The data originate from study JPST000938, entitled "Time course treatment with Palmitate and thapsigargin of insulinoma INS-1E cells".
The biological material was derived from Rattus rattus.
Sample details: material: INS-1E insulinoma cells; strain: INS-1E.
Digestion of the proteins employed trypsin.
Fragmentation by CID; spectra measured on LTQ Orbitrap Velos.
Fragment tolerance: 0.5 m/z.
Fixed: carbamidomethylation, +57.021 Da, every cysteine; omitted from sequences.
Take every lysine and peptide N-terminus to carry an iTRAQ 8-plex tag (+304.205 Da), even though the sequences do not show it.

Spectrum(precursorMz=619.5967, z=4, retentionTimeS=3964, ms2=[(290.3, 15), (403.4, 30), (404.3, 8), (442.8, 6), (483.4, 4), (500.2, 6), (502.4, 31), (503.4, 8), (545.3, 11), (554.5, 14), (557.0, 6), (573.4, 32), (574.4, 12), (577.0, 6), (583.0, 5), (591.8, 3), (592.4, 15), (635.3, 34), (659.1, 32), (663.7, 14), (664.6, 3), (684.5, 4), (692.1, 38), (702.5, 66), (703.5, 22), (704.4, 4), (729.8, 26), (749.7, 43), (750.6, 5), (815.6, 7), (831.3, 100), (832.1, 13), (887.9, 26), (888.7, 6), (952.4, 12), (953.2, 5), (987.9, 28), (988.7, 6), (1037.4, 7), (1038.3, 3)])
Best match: LKDFNVGDYIEAVLDR (0.99)
Modified residues: only the fixed ones
Formula: C98[13C]14H179N27[15N]2O33
Theoretical neutral mass: 2474.3630 Da
Mass error: -2.2 ppm
Explained intensity: 72%
Bond coverage: 11 of 15
Neutral mass: 2474.358 Da
Stretches of unproven order: L1-D3, N5-V6, D15-R16
Explained peaks: 831.3 -> b9++, 702.5 -> y6, 749.7 -> b8++, 692.1 -> b7++, 573.4 -> y5, 502.4 -> y4, 403.4 -> y3, 987.9 -> b12++, 887.9 -> b10++, 703.5 -> y6 13C, 290.3 -> y2, 663.7 -> b6++, 952.4 -> b11++, 574.4 -> y5 13C, 503.4 -> y4 13C, 404.3 -> y3 13C, 815.6 -> y7, 1037.4 -> b13++, 557.0 -> b4++, 684.5 -> y6-H2O, 483.4 -> b3++